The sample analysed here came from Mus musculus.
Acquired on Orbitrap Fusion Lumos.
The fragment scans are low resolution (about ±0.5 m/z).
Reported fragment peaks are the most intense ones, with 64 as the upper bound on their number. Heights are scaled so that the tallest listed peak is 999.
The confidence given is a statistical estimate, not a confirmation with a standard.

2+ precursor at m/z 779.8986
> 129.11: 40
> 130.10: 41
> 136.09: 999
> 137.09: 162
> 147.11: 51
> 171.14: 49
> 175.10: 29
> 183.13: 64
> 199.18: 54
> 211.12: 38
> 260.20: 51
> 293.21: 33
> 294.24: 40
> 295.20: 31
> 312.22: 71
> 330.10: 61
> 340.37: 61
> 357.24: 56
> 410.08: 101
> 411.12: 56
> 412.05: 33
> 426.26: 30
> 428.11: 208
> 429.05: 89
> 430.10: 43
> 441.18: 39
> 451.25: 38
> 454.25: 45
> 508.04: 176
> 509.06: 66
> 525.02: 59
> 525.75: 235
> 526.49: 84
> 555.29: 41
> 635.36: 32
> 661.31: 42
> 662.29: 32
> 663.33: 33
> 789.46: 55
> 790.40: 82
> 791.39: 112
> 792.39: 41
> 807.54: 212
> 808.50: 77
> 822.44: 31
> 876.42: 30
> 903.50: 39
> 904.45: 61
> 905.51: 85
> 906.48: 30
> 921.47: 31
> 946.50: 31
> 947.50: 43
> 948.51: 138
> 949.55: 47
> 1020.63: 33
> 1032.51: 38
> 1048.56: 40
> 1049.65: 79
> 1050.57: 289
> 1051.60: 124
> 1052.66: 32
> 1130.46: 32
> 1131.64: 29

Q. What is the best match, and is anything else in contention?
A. TPLENVPGNLS[Phospho]PIK (confident)

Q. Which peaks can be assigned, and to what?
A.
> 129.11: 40 y1-H2O
> 130.10: 41 y1-NH3
> 136.09: 999 ?
> 137.09: 162 ?
> 147.11: 51 y1
> 171.14: 49 a2
> 175.10: 29 ?
> 183.13: 64 ?
> 199.18: 54 b2
> 211.12: 38 ?
> 260.20: 51 y2
> 293.21: 33 ?
> 294.24: 40 b3-H2O
> 295.20: 31 ?
> 312.22: 71 b3
> 330.10: 61 ?
> 340.37: 61 y3-NH3
> 357.24: 56 y3
> 410.08: 101 ?
> 411.12: 56 ?
> 412.05: 33 ?
> 426.26: 30 y4-H3PO4
> 428.11: 208 ?
> 429.05: 89 ?
> 430.10: 43 ?
> 441.18: 39 ?
> 451.25: 38 ?
> 454.25: 45 ?
> 508.04: 176 ?
> 509.06: 66 ?
> 525.02: 59 ?
> 525.75: 235 ?
> 526.49: 84 ?
> 555.29: 41 b5
> 635.36: 32 ?
> 661.31: 42 ?
> 662.29: 32 ?
> 663.33: 33 ?
> 789.46: 55 ?
> 790.40: 82 y7-H2O or b8-H2O
> 791.39: 112 y7-NH3 or b8-NH3
> 792.39: 41 ?
> 807.54: 212 y8-H3PO4
> 808.50: 77 ?
> 822.44: 31 ?
> 876.42: 30 ?
> 903.50: 39 ?
> 904.45: 61 b9-H2O
> 905.51: 85 y8
> 906.48: 30 ?
> 921.47: 31 ?
> 946.50: 31 ?
> 947.50: 43 ?
> 948.51: 138 ?
> 949.55: 47 ?
> 1020.63: 33 y10-H3PO4
> 1032.51: 38 ?
> 1048.56: 40 ?
> 1049.65: 79 ?
> 1050.57: 289 ?
> 1051.60: 124 ?
> 1052.66: 32 ?
> 1130.46: 32 ?
> 1131.64: 29 ?

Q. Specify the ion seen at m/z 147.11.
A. Peak at m/z 147.11, assigned y1: the last residue (K), charge 1+.

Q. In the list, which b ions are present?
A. b2, b3 and b5.